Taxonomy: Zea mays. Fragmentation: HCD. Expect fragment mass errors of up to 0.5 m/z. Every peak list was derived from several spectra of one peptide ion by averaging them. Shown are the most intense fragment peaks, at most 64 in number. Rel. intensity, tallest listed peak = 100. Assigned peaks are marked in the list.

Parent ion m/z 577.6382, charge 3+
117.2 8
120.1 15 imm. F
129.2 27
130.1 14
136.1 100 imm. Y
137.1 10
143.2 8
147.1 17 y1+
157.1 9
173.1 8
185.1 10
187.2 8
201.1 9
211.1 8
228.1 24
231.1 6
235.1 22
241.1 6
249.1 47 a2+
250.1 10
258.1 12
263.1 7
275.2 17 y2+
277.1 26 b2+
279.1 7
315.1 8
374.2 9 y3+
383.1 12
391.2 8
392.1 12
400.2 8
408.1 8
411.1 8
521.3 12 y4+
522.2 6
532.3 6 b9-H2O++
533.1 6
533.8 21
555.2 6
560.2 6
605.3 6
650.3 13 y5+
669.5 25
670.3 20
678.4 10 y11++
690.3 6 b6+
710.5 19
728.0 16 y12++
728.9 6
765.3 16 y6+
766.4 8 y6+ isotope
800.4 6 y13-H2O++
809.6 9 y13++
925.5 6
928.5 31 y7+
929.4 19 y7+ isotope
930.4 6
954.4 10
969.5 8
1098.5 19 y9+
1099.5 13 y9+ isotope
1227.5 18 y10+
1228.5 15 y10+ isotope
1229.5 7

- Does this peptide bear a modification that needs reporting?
  No reportable modification.

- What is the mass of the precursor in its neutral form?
  The value is 1729.893 Da, the product of (m/z − 1.00728) and 3.

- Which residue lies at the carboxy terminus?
  Lysine (K).

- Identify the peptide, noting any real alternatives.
  IYVQEGIYDEFVKK
Conf.: almost certain, 99%

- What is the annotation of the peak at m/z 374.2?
  That peak, m/z 374.2, is y3+: the last 3 residues (VKK), charge 1+.

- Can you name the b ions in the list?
  b2 and b6.

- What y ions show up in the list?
  y1, y2, y3, y4, y5, y6, y7, y9, y10, y11, y12 and y13.